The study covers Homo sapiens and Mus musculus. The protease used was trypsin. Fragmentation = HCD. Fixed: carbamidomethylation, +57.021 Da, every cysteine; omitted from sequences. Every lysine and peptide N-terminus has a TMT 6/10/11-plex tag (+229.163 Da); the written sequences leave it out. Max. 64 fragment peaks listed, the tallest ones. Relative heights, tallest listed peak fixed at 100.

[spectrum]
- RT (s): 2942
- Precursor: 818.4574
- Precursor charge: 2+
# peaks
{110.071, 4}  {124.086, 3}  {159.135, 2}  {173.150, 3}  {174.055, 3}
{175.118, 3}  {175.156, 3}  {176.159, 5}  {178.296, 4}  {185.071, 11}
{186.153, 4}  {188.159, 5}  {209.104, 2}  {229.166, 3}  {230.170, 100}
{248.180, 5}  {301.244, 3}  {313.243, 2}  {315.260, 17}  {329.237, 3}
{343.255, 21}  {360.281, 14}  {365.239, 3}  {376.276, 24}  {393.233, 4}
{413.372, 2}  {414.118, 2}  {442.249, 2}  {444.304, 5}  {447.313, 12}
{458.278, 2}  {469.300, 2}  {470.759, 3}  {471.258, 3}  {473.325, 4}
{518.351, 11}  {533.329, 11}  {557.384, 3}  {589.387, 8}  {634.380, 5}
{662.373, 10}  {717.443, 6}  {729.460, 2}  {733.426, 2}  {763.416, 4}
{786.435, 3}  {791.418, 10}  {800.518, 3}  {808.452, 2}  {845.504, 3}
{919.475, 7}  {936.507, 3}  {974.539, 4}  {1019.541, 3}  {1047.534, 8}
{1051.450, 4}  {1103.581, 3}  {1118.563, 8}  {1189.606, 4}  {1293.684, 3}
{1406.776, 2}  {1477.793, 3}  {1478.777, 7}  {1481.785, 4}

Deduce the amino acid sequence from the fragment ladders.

The precursor at m/z 818.4574 with charge 2+ has a neutral mass of 1634.900 Da.

The y series goes from the C-terminus, and its starting value is water plus a proton (19.018):
y1 376.276: +357.258 = K(+229.16)
y2 447.313: +71.037 = A
y3 518.351: +71.038 = A
y4 589.387: +71.036 = A
y5 717.443: +128.056 = Q
y6 845.504: +128.061 = Q
y7 974.539: +129.035 = E
y8 1103.581: +129.042 = E
The whole peptide (MH+) lies 532.33 above the last y ion, matching maybe F + R, after taking off the terminal +229.16; order not shown

Stepping through the b ions from the N-terminus, beginning from a proton (1.007):
b1 343.255: +342.248 = L/I with the terminal +229.16
b2 533.329: +190.074 = W(+3.99)
b3 662.373: +129.044 = E
b4 791.418: +129.045 = E
b5 919.475: +128.057 = Q
b6 1047.534: +128.059 = Q
b7 1118.563: +71.029 = A
b8 1189.606: +71.043 = A
What is left from the last b ion to MH+ less water: 428.29 = maybe A + K(+229.16); order not shown

Sequence matched: LW[Trp->Kynurenin]EEQQAAAK (theoretical mass 1634.903 Da). The steps do not tell L from I, so the letters chosen there are not shown by the ladders.

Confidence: 0.90
Peaks accounted for: y_1 376.276, y_2 447.313, y_3 518.351, y_4 589.387, y_5 717.443, y_6 845.504, y_7 974.539, y_8 1103.581, b_1 343.255, b_2 533.329, b_3 662.373, b_4 791.418, b_5 919.475, b_6 1047.534, b_7 1118.563, b_8 1189.606, a_1 315.260, a_3 634.380, a_4 763.416, a_6 1019.541, tag ion 230.170